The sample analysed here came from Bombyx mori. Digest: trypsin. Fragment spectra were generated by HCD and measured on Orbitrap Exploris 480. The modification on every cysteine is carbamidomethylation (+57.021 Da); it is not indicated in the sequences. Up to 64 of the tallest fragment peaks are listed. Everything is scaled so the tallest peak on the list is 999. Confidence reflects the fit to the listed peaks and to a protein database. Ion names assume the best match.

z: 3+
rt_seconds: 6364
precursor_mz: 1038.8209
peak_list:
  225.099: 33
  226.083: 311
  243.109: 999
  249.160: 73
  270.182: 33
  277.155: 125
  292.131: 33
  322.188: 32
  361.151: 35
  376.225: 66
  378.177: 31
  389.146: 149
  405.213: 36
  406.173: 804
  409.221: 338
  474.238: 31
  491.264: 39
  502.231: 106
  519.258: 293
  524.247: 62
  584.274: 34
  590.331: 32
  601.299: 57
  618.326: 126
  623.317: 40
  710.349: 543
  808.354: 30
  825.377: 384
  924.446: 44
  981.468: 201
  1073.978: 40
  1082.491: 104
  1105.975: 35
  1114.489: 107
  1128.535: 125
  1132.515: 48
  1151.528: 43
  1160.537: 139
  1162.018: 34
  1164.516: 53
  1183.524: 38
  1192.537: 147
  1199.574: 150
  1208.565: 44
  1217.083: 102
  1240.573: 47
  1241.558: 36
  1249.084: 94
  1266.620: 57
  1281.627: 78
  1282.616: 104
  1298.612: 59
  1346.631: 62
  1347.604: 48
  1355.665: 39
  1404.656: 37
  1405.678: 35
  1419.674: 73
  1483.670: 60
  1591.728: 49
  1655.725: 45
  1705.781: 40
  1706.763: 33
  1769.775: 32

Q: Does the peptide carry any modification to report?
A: Yes, it bears oxidation on M17 and deamidation on N22.

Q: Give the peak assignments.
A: 225.099 is b2-H2O+, 226.083 is b2-NH3+, 243.109 is b2+, 249.160 is int YL-CO, 270.182 is int VLG, 277.155 is int YL, 292.131 is int QY, 322.188 is y2+, 376.225 is int YLV, 378.177 is a3+, 389.146 is b3-NH3+, 405.213 is int QYL, 406.173 is b3+, 409.221 is y3+, 491.264 is a4+, 502.231 is b4-NH3+, 519.258 is b4+, 524.247 is y4+, 590.331 is a5+, 601.299 is b5-NH3+, 618.326 is b5+, 623.317 is y5+, 710.349 is y6+, 808.354 is y7-NH3+, 825.377 is y7+, 924.446 is y8+, 981.468 is y9+, 1105.975 is y20-NH3++, 1114.489 is y20++, 1128.535 is y10+, 1183.524 is y22-H2O++, 1199.574 is y11+, 1282.616 is y12-CH4SO+, 1298.612 is y24++, 1346.631 is y25-NH3++, 1419.674 is y13-CH4SO+, 1483.670 is y13+, 1591.728 is y15-CH4SO+, 1655.725 is y15+, 1769.775 is y16+

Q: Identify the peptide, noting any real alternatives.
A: {"NQYLVLGVGTNWNGDHM[Oxidation]AFGVN[Deamidated]SVDSFR": "98%"}

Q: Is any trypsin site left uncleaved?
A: The peptide contains none.

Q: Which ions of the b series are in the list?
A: b2, b3, b4 and b5.

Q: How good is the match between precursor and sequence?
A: The calculated m/z equals 1038.8173; accordingly, the error equals +3.4 ppm.

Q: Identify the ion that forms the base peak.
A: Peak at m/z 243.109, assigned b2+: the first 2 residues (NQ), charge 1+.